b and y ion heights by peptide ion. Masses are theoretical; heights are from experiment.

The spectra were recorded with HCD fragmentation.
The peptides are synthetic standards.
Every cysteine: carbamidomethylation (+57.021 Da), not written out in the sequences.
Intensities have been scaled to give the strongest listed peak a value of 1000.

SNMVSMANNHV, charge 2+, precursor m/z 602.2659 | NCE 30
  202.082=840 <b2>
  255.145=973 <y2>
  333.123=481 <b3>
  369.188=75 <y3>
  432.191=70 <b4>
  483.231=71 <y4>
  554.268=201 <y5>
  685.309=184 <y6>
  772.341=1000 <y7>
  871.409=406 <y8>
  1002.450=129 <y9>

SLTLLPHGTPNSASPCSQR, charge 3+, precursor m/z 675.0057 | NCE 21
  175.119=33 <y1>
  201.123=389 <b2>
  302.171=134 <b3>
  303.178=28 <y2>
  324.150=271 <y5++>
  367.666=159 <y6++>
  390.210=47 <y3>
  415.255=75 <b4>
  446.701=18 <y8++>
  528.339=91 <b5>
  550.240=28 <y4>
  552.249=211 <y10++>
  566.311=27 <b11++>
  602.772=32 <y11++>
  609.828=74 <b12++>
  645.346=66 <b13++>
  647.293=698 <y5>
  688.862=144 <b14++>
  699.813=35 <y13++>
  734.325=442 <y6>
  748.339=511 <y14++>
  804.881=324 <y15++>
  817.404=15 <b16++>
  861.423=288 <y16++>
  892.394=68 <y8>
  911.947=1000 <y17++>
  920.520=127 <b9>
  1131.616=17 <b11>
  1218.648=22 <b12>
  1289.685=40 <b13>
  1376.717=46 <b14>

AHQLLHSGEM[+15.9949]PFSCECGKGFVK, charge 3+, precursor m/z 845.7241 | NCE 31
  147.113=316 <y1>
  209.103=1000 <b2>
  246.181=128 <y2>
  337.162=604 <b3>
  487.246=365 <b9++>
  542.749=82 <y9++>
  560.764=576 <b10++>
  563.330=254 <b5>
  586.265=95 <y10++>
  635.388=87 <y6>
  700.389=176 <b6>
  708.326=335 <y12++>
  781.844=101 <y13++>
  795.418=295 <y7>
  924.461=151 <y8>
  973.485=271 <b9>
  986.921=156 <y17++>
  1043.451=108 <b18++>
  1043.463=108 <y18++>
  1084.491=236 <y9>
  1120.520=254 <b10>
  1171.523=567 <y10>
  1318.592=112 <y11>
  1415.645=364 <y12>

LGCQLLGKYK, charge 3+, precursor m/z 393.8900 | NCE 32
  147.113=315 <y1>
  171.113=157 <b2>
  248.150=44 <y4++>
  304.692=50 <y5++>
  310.176=638 <y2>
  331.143=178 <b3>
  425.263=22 <y7++>
  438.271=122 <y3>
  459.202=376 <b4>
  495.293=1000 <y4>
  505.279=95 <y8++>
  533.789=294 <y9++>
  572.286=84 <b5>
  608.377=692 <y5>
  721.461=406 <y6>
  849.519=186 <y7>

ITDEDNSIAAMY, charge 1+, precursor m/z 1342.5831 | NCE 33
  215.139=184 <b2>
  313.122=166 <y2>
  330.166=156 <b3>
  459.209=311 <b4>
  574.235=598 <b5>
  688.278=342 <b6>
  775.310=1000 <b7>
  888.395=241 <b8>
  959.432=193 <b9>
  1013.424=113 <y9>
  1030.469=170 <b10>

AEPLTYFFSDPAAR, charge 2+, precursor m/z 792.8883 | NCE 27
  175.119=19 <y1>
  201.087=70 <b2>
  246.156=7 <y2>
  298.140=79 <b3>
  317.193=4 <y3>
  411.224=43 <b4>
  414.246=305 <y4>
  455.725=4 <y8++>
  512.271=68 <b5>
  529.273=52 <y5>
  537.256=4 <y9++>
  587.780=9 <y10++>
  616.305=129 <y6>
  644.322=6 <y11++>
  675.335=51 <b6>
  692.848=1000 <y12++>
  757.370=7 <y13++>
  763.373=209 <y7>
  822.403=31 <b7>
  910.442=267 <y8>
  969.472=13 <b8>
  1056.504=5 <b9>
  1073.505=193 <y9>
  1171.531=4 <b10>
  1174.553=199 <y10>
  1287.637=25 <y11>
  1384.690=58 <y12>

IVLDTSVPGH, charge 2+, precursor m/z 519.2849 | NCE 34
  156.077=193 <y1>
  213.098=58 <y2>
  213.160=287 <b2>
  299.153=4 <y6++>
  310.151=1000 <y3>
  326.244=10 <b3>
  409.219=41 <y4>
  413.209=2 <y8++>
  441.271=7 <b4>
  496.251=22 <y5>
  542.318=2 <b5>
  597.299=44 <y6>
  712.326=45 <y7>
  825.410=61 <y8>
  924.479=9 <y9>

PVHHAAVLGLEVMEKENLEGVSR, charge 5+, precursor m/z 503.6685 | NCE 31
  175.119=116 <y1>
  197.128=74 <b2>
  262.151=192 <y2>
  307.164=105 <b6++>
  334.187=54 <b3>
  356.698=186 <b7++>
  361.219=98 <y3>
  413.240=150 <b8++>
  418.241=1000 <y4>
  441.751=970 <b9++>
  495.262=87 <b14+++>
  498.293=342 <b10++>
  516.278=191 <y9++>
  547.283=467 <y5>
  562.814=405 <b11++>
  580.799=220 <y10++>
  612.348=61 <b12++>
  613.320=178 <b6>
  646.319=446 <y11++>
  660.367=69 <y6>
  677.869=41 <b13++>
  695.853=191 <y12++>
  712.389=235 <b7>
  774.410=86 <y7>
  825.473=128 <b8>
  870.959=74 <b16++>
  882.494=385 <b9>
  903.453=190 <y8>
  927.980=86 <b17++>
  995.578=75 <b10>
  1031.548=53 <y9>
  1124.621=55 <b11>

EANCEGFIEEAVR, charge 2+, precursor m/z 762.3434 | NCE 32
  175.119=164 <y1>
  201.087=71 <b2>
  274.187=56 <y2>
  315.130=62 <b3>
  345.224=146 <y3>
  474.267=164 <y4>
  475.161=32 <b4>
  603.310=354 <y5>
  605.282=25 <y10++>
  716.394=437 <y6>
  863.462=204 <y7>
  920.484=1000 <y8>
  1049.526=475 <y9>
  1209.557=224 <y10>
  1323.600=74 <y11>

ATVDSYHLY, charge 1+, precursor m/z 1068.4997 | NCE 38
  173.092=857 <b2>
  182.081=112 <y1>
  295.165=258 <y2>
  387.187=460 <b4>
  432.224=1000 <y3>
  474.219=578 <b5>
  774.342=435 <b7>

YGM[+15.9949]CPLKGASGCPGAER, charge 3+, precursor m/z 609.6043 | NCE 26
  175.119=27 <y1>
  221.092=54 <b2>
  265.140=375 <y5++>
  304.162=9 <y2>
  345.155=72 <y6++>
  368.127=129 <b3>
  373.666=9 <y7++>
  375.199=16 <y3>
  417.182=28 <y8++>
  432.220=76 <y4>
  433.699=5 <b7++>
  452.701=6 <y9++>
  462.209=34 <b8++>
  481.211=12 <y10++>
  497.728=44 <b9++>
  528.158=103 <b4>
  529.273=1000 <y5>
  541.244=39 <b10++>
  545.259=105 <y11++>
  569.755=36 <b11++>
  601.801=28 <y12++>
  625.211=13 <b5>
  649.770=95 <b12++>
  650.327=359 <y13++>
  689.304=71 <y6>
  730.343=361 <y14++>
  738.295=87 <b6>
  746.325=156 <y7>
  762.326=5 <b15++>
  803.860=100 <y15++>
  832.371=333 <y16++>
  833.357=260 <y8>
  866.390=32 <b7>
  904.394=29 <y9>
  923.411=19 <b8>
  961.416=125 <y10>
  994.448=65 <b9>
  1081.480=26 <b10>
  1089.511=14 <y11>
  1138.502=52 <b11>
  1298.533=47 <b12>

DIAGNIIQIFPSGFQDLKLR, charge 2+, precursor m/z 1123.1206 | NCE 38
  175.119=328 <y1>
  229.118=331 <b2>
  300.155=169 <b3>
  357.177=179 <b4>
  471.220=455 <b5>
  529.382=474 <y4>
  584.304=328 <b6>
  1160.642=1000 <y10>
  1307.711=603 <y11>
  1420.795=231 <y12>
  1548.853=253 <y13>

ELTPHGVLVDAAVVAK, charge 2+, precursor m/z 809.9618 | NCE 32
  147.113=265 <y1>
  218.150=588 <y2>
  243.134=202 <b2>
  317.218=421 <y3>
  344.182=42 <b3>
  416.287=137 <y4>
  487.324=56 <y5>
  558.361=181 <y6>
  566.803=146 <b11++>
  578.293=71 <b5>
  589.848=841 <y12++>
  602.322=147 <b12++>
  635.315=106 <b6>
  638.375=1000 <y13++>
  673.388=101 <y7>
  688.898=44 <y14++>
  734.383=125 <b7>
  772.456=149 <y8>
  847.467=66 <b8>
  885.540=239 <y9>
  946.536=77 <b9>
  984.609=155 <y10>
  1041.630=820 <y11>
  1061.563=95 <b10>
  1132.600=109 <b11>
  1178.689=150 <y12>
  1203.637=363 <b12>
  1275.742=209 <y13>
  1302.705=240 <b13>
  1401.774=47 <b14>

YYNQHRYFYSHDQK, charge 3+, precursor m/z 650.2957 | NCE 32
  147.113=414 <y1>
  275.171=466 <y2>
  327.134=102 <b2>
  614.289=83 <y5>
  622.296=162 <y9++>
  668.299=105 <b9++>
  690.826=375 <y10++>
  754.855=270 <y11++>
  811.877=1000 <y12++>
  837.858=572 <b12++>
  893.408=703 <y13++>
  1172.527=312 <b8>